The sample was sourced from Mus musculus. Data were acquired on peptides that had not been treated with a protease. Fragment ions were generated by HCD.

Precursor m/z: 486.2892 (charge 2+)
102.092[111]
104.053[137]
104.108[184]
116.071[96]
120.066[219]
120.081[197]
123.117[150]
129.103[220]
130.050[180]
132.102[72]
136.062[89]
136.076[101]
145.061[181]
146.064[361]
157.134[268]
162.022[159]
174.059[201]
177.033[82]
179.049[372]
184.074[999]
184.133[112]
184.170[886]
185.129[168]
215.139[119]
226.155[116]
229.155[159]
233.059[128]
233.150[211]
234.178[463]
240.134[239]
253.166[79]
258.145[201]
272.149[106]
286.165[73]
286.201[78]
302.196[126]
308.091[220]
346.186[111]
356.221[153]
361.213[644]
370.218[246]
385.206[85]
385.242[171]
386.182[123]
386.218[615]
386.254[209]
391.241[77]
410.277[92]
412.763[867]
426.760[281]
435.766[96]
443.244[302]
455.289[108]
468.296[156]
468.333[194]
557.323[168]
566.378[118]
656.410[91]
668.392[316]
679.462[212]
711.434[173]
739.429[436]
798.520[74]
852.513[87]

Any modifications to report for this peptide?
Yes. Modification entry: acetylation on the N-terminus.

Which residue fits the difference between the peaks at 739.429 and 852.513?
The residue matching the gap of 113.084 is leucine or isoleucine (L/I), residue mass 113.084.

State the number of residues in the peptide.
Residue count: 8.

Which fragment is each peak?
- y1 +T, 120.066
- y2 +L, 233.150
- y7, 798.520
- b1 +(ac)-M, 174.059
- b3 +LR, 443.244
- b5 +PK, 668.392
- b6 +A, 739.429
- b6 2+, 370.218
- b7 +L, 852.513
- b7 2+, 426.760
- y2-H2O, 215.139
- b6-H2O 2+, 361.213
- a1, 146.064
- a6, 711.434
- internal PKAL, 410.277
- immonium M, 104.053

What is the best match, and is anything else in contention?
(ac)-MLRPKALT - 99%

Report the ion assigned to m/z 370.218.
The ion b6 2+ gives the peak at m/z 370.218; it corresponds to the first 6 residues (MLRPKA), charge 2+.